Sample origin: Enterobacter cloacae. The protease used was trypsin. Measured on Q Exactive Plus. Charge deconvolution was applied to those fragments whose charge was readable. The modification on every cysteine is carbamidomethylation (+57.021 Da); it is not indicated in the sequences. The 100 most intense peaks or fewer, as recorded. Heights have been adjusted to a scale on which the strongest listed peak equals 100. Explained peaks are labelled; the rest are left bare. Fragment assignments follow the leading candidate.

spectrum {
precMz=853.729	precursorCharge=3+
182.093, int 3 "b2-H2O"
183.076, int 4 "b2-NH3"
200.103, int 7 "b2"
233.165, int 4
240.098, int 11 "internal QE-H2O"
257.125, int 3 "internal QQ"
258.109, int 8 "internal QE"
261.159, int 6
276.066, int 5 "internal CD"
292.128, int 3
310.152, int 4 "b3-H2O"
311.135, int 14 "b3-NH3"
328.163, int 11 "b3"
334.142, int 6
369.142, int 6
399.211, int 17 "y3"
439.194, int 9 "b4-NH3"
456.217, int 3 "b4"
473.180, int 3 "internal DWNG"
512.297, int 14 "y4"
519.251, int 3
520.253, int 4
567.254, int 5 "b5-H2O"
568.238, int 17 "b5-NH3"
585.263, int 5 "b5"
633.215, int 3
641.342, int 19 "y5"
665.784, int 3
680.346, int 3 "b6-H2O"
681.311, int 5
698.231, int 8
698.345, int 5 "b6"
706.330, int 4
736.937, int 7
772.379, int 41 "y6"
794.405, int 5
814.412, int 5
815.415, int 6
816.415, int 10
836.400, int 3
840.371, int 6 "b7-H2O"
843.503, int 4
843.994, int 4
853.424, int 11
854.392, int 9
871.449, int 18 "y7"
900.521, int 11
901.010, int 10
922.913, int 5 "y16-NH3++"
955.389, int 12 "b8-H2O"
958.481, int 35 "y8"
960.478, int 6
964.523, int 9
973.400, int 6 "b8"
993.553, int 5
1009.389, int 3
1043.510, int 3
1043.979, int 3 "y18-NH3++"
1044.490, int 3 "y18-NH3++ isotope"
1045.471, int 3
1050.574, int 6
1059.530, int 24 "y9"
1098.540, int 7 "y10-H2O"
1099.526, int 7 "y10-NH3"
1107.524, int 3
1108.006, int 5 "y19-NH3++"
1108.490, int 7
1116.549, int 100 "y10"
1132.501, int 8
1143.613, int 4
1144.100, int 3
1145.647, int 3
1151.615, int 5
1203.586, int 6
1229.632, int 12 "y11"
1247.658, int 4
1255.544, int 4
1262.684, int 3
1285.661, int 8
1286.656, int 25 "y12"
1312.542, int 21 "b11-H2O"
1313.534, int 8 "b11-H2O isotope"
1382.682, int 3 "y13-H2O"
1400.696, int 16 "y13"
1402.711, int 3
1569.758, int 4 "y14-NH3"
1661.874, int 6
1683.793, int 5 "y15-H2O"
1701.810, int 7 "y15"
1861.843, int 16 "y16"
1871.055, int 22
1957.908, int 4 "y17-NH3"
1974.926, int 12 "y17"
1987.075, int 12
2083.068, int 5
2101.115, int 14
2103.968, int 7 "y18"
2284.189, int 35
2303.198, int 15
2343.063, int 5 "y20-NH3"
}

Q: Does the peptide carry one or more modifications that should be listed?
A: No, none.

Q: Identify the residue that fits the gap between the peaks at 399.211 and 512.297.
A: Here the gap is 113.086, a match for leucine or isoleucine (L/I) with its residue mass of 113.084.

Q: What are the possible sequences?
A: QAQQELCDWNGLGTSVMEISHR [0.99]

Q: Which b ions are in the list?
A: b2, b3, b4, b5, b6 and b8.

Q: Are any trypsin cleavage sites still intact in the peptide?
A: Missed sites: 0.

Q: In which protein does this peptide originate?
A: Phosphoserine aminotransferase (serC, A0A2T4Y094), residues 21 to 42; the same sequence is also encoded elsewhere (other genes: 1).

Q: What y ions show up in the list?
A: y3, y4, y5, y6, y7, y8, y9, y10, y11, y12, y13, y15, y16, y17 and y18.